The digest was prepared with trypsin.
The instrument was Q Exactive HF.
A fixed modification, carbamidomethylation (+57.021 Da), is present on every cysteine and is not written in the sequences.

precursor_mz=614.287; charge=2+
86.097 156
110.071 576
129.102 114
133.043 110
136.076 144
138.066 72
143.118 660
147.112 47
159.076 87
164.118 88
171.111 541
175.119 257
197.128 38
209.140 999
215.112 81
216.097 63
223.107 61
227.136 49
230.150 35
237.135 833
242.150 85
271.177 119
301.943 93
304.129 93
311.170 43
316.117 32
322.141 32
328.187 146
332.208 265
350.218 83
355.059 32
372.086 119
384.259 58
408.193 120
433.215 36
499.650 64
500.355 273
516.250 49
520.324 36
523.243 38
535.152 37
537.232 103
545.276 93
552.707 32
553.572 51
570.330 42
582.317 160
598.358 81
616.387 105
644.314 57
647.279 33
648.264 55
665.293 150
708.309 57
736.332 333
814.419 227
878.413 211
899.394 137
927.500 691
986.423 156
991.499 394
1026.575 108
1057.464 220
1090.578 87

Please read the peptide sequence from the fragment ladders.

The precursor at m/z 614.287, charge 2+, has a neutral mass of 1226.559 Da.

y series read C-terminus first; origin at water plus a proton (19.018):
y1 147.112: +128.094 = K
y3 408.193: +261.081 = a gap that fits C(+57.02) + T, or M(+15.99) + N (order open)
y4 537.232: +129.039 = E
y5 665.293: +128.061 = Q
y6 736.332: +71.039 = A
y7 899.394: +163.062 = Y
y8 986.423: +87.029 = S
y9 1057.464: +71.041 = A
Going from the last y ion to the whole peptide (MH+): 170.10 = a gap that fits A + V, or G + L/I (order open)

The b-ion series, read from the N-terminus, with a start of 1.007 (one proton):
b2 171.111: +170.104 = a gap that fits A + V, or G + L/I (order open)
b3 242.150: +71.039 = A

Result: (170.104 Da)ASYAQE(261.081 Da)K, incomplete where a mass is shown.

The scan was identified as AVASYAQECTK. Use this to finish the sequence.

Gap 170.104 -> AV (170.106)
Gap 261.081 -> C[Carbamidomethyl]T (261.078)
Its calculated mass is 1226.560 Da, and the precursor gives 1226.559.

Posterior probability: 0.99
Fragment ions:
- 129.102: y1-H2O
- 133.043: immonium C(cam)
- 136.076: immonium Y
- 143.118: a2
- 147.112: y1
- 171.111: b2
- 230.150: y2-H2O
- 242.150: b3
- 304.129: int. ASY-H2O
- 311.170: b4-H2O
- 322.141: int. ASY
- 408.193: y3
- 537.232: y4
- 545.276: b6-H2O
- 647.279: y5-H2O
- 648.264: y5-NH3
- 665.293: y5
- 736.332: y6
- 899.394: y7
- 986.423: y8
- 1057.464: y9